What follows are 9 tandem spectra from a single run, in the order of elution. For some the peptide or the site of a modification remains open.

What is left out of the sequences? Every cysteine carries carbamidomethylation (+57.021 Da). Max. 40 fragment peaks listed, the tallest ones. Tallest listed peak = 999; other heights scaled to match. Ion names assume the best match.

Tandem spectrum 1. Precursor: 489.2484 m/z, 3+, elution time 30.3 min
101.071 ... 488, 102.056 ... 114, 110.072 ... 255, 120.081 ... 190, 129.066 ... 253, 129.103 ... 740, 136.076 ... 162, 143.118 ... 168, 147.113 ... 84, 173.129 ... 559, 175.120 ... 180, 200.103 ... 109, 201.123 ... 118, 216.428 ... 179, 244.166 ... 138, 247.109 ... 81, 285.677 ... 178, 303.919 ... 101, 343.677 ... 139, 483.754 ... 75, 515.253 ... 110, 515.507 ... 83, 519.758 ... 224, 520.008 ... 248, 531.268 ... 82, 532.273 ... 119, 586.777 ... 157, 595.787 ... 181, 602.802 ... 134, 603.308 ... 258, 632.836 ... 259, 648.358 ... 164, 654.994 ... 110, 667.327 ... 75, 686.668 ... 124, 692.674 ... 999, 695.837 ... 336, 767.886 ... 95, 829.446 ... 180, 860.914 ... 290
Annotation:
y5 603.31
imm(F) 120.08
y10²⁺ 595.79
y1 175.12
y10-H2O²⁺ 586.78
y4 532.27
imm(E) 102.06
y4-NH3 515.25
y9²⁺ 531.27
Candidate: FKETNDKAELDR
Est. probability: 90%
Runners-up: none close
Mods: none
Mass error: +1.7 ppm
Protein: Protein Red (Ik, Q9Z1M8)

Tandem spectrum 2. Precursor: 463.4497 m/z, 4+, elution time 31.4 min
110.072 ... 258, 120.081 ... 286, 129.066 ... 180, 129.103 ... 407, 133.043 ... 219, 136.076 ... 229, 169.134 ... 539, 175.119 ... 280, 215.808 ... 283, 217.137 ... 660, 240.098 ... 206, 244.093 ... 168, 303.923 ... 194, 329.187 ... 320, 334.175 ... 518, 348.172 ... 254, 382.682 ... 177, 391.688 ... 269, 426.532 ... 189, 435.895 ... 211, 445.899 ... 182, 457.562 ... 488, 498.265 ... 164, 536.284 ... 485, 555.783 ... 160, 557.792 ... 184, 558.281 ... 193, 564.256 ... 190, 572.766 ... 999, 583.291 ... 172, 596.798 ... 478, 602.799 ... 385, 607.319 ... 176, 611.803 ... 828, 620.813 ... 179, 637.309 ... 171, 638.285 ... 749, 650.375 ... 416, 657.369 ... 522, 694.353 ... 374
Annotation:
imm(F) 120.08
y1 175.12
y7²⁺ 391.69
y6²⁺ 348.17
a1 133.04
y15³⁺ 564.26
y7-H2O²⁺ 382.68
Candidate: CEECGKGFTSASSFQR
Est. probability: 60%
Runners-up: none close

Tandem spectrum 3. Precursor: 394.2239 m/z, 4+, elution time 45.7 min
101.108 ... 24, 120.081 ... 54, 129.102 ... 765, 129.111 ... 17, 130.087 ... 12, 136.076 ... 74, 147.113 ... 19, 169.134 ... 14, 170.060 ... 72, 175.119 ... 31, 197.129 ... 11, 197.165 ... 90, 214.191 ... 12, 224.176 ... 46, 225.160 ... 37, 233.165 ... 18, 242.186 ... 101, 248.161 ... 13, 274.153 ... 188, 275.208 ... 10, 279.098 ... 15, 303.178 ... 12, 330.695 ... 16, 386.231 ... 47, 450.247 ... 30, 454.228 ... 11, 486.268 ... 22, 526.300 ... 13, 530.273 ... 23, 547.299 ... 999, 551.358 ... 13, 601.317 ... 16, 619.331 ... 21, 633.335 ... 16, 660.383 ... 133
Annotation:
y1-H2O 129.10
imm(K) 101.11
y1 147.11
y1-NH3 130.09
b5 454.23
y2 275.21
Candidate: LAGDPAPVVNDIHKK
Est. probability: 60%
Runners-up: none close

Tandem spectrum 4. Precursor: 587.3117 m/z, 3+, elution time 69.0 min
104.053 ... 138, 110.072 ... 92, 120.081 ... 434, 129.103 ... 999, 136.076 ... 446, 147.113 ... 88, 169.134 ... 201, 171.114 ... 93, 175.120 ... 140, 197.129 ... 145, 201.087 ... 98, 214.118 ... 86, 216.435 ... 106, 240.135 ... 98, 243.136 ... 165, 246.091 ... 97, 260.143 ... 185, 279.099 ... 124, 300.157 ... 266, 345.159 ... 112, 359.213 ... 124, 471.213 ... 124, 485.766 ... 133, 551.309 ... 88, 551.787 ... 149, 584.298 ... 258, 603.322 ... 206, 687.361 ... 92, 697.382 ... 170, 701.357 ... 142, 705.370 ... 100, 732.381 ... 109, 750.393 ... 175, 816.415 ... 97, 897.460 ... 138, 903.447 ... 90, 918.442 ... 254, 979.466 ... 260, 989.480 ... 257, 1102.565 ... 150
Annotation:
imm(Y) 136.08
internal VAE 300.16
y9 989.48
y8 918.44
b2 260.14
y10 1102.57
y10²⁺ 551.79
y13²⁺ 701.36
y1 175.12
imm(M) 104.05
b3 359.21
y6 732.38
imm(H) 110.07
Candidate: MKVAEVLAGEGHLYSR
Est. probability: 90%
Runners-up: none close
Mods: none
Mass error: +2.6 ppm
Protein: Fatty acid synthase (Fasn, P19096)

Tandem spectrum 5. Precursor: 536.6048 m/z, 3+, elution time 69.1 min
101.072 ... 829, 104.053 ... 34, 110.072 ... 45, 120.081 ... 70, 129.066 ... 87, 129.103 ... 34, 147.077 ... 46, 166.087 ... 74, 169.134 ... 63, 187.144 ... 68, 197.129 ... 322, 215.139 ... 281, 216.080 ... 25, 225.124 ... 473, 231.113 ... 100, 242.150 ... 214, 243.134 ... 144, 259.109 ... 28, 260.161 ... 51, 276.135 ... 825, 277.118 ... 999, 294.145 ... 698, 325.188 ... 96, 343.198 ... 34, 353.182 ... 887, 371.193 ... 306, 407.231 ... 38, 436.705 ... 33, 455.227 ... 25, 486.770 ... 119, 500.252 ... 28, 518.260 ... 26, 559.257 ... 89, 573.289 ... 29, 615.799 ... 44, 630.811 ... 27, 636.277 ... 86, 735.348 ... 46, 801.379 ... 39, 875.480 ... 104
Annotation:
b4²⁺ 243.13
b2-H2O 231.11
imm(F) 120.08
imm(H) 110.07
y10²⁺ 630.81
Candidate: FTVHYEHGFTITR
Est. probability: 60%
Runners-up: none close
Probable second peptide in the scan: TLDKDPMLLSGTHVMEGSGR (4+), giving b2 215.14, b5 573.29, y6 636.28, y7 735.35, b7 801.38

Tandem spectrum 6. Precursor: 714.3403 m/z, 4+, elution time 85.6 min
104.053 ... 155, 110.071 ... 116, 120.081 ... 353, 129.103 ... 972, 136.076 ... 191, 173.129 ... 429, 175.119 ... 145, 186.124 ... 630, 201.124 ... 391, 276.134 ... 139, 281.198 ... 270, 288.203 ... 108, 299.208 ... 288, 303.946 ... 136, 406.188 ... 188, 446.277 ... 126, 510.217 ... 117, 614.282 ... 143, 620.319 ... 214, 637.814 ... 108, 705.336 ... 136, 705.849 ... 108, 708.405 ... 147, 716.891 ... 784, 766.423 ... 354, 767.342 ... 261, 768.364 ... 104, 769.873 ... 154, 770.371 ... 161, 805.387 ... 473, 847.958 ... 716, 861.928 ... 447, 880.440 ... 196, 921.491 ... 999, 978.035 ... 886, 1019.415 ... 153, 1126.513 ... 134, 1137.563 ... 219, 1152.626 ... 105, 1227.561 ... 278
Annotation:
y1-H2O 129.10
y14²⁺ 805.39
y15²⁺ 861.93
y10 1137.56
imm(Y) 136.08
y13²⁺ iso1 770.37
imm(M) 104.05
y13²⁺ 769.87
b8 1019.42
b8²⁺ 510.22
imm(H) 110.07
y11²⁺ 637.81
Candidate: SQKWDEMNILATYHPADKDYGLMK
Est. probability: 90%
Runners-up: none close
Mods: none
Mass error: -5.1 ppm
Protein: Protein phosphatase inhibitor 2 (Ppp1r2, Q9DCL8)

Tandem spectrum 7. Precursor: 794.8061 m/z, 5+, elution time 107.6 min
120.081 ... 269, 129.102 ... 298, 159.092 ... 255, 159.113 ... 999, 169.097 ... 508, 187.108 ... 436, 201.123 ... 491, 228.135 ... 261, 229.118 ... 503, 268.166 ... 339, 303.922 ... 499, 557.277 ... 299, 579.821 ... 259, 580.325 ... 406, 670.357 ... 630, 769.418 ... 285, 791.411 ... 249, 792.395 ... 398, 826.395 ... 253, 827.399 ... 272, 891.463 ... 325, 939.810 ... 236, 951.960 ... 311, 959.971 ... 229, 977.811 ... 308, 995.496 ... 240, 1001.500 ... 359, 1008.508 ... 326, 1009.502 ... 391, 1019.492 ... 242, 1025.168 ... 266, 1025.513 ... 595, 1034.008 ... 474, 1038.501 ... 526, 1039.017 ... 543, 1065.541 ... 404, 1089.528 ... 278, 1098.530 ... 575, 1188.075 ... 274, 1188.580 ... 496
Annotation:
b6 670.36
y17²⁺ 1038.50
b2 229.12
y20²⁺ iso1 1188.58
a2 201.12
y20³⁺ 792.40
y26³⁺ 1001.50
y7-NH3 891.46
y25³⁺ 977.81
b5 557.28
y1-H2O 129.10
b7 769.42
y20²⁺ 1188.08
imm(F) 120.08
y27³⁺ 1025.17
imm(W) 159.09
precursor-NH3⁵⁺ 791.41
Candidate: VEWAALVQAADTLNLAEVPKEPTEGYEHDETFLRK
Est. probability: 90%
Runners-up: none close
Mods: none
Mass error: +3.7 ppm
Protein: Multifunctional methyltransferase subunit TRM112-like protein (Trmt112, Q9DCG9)

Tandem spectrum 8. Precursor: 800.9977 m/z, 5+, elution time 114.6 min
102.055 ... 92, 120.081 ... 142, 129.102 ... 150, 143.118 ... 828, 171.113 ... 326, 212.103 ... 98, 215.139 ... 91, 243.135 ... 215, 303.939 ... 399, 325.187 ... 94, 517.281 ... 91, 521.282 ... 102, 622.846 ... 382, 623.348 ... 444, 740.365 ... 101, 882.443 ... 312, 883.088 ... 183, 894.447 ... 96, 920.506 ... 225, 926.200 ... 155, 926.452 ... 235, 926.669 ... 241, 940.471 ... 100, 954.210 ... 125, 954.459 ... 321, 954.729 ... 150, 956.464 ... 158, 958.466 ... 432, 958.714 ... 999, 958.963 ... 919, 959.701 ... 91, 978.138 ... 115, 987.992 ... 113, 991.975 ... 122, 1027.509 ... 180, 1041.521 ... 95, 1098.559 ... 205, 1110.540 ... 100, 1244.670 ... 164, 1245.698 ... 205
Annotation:
a2 143.12
b2 171.11
y25³⁺ 954.46
y23³⁺ 882.44
b8 956.46
y1-H2O 129.10
imm(F) 120.08
y17²⁺ 991.98
y26³⁺ 978.14
y19³⁺ 740.37
y18²⁺ 1041.52
imm(E) 102.06
Candidate: AVEEELREIASEPSELHVSYSPDFSTMTHLLENLK
Est. probability: 60%
Runners-up: none close

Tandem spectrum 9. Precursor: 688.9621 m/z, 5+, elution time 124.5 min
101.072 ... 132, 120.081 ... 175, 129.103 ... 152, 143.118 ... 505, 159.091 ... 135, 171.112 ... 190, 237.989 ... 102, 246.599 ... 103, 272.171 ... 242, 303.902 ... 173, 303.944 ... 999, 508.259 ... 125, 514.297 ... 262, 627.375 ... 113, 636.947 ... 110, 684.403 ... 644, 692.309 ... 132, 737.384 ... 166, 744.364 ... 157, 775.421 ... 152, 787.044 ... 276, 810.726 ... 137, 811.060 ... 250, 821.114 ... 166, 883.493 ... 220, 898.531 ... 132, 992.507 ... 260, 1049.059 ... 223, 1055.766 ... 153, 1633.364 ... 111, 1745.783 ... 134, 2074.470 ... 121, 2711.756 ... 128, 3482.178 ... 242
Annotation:
y6 684.40
b21³⁺ 787.04
y4 514.30
b22³⁺ iso1 811.06
y2 272.17
b7 737.38
b20³⁺ 744.36
b22³⁺ 810.73
imm(Q) 101.07
y8 898.53
y5 627.38
Candidate: NIIHSATPMGDEMAHHLYVLQALTLGLLEPR
Est. probability: 90%
Runners-up: none close
Mods: none
Mass error: -0.1 ppm
Protein: Engulfment and cell motility protein 3 (Elmo3, Q8BYZ7)

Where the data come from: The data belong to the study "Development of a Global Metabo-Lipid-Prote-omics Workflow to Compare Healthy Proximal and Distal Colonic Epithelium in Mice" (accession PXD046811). This one is from Mus musculus. The sample: genotype: wild type; health: healthy. The peptides come from proteins digested with trypsin. MS2 spectra: HCD, acquired on Q Exactive HF-X.